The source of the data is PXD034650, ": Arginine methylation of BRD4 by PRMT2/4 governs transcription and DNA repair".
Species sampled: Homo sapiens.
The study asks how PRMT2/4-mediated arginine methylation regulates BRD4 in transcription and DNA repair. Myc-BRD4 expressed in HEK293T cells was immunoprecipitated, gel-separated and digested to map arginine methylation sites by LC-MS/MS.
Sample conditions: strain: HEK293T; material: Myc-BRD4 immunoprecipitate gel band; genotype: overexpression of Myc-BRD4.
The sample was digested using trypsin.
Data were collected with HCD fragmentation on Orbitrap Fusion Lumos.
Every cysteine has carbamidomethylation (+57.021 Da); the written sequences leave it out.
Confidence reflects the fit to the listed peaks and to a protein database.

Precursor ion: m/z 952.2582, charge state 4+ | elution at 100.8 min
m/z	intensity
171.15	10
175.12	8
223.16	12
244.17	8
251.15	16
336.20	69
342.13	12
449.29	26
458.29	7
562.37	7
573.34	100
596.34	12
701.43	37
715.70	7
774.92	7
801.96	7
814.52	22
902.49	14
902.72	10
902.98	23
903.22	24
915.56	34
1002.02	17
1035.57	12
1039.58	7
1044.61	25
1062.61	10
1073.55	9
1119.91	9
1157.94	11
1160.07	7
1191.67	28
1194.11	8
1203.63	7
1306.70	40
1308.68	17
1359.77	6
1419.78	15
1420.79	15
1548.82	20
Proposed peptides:
1) VVHIIQSREPSLKN(deam)SNPDEIEIDFETLKPSTLR, 80%
2) VVHIIQSREPSLKNSN(deam)PDEIEIDFETLKPSTLR, 15%
Marked peaks, taking the likeliest candidate: {"y5": 573.34, "b3": 336.20, "y11": 1306.70, "y6": 701.43, "y8": 915.56, "y10": 1191.67, "b4": 449.29, "y9": 1044.61, "y7": 814.52, "y13": 1548.82, "y17²⁺": 1002.02, "int. HI": 251.15, "y12 M+1": 1420.79, "y12": 1419.78, "b16²⁺": 902.49, "int. HI-CO": 223.16, "int. PDE": 342.13, "y10²⁺": 596.34, "y31⁴⁺": 902.72, "a2": 171.15, "b9": 1062.61, "y29³⁺": 1119.91, "b21²⁺": 1194.11, "y1": 175.12, "b5": 562.37, "b19³⁺": 715.70, "b14²⁺": 801.96, "y8²⁺": 458.29, "y13²⁺": 774.92, "y20²⁺": 1160.07, "b12": 1359.77}